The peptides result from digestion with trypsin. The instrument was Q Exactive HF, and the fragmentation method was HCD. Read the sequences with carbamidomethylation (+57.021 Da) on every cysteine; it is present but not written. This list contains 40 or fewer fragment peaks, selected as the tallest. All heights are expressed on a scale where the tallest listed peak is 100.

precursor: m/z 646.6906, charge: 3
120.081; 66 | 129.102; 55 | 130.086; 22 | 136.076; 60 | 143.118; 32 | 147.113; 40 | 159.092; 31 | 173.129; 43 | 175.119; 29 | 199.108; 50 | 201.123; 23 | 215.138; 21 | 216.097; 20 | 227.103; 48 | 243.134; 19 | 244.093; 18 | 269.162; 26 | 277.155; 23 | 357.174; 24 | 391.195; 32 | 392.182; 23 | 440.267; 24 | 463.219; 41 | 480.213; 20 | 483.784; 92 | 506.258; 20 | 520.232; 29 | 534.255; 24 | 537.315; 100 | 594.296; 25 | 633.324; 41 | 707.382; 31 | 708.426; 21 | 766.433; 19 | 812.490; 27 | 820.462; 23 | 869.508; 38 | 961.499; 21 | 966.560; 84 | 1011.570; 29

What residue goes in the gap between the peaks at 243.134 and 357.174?
The interval measures 114.040 and matches asparagine (N), residue mass 114.043.

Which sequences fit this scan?
LENYLIPEPGPNEVLLK [firm]

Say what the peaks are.
y9++ 483.78
y9 966.56
imm Y 136.08
y1-H2O 129.10
b5 633.32
y1 147.11
y8 869.51
internal NYL 391.20
y7 812.49
b3 357.17
y1-NH3 130.09
a2 215.14
b2 243.13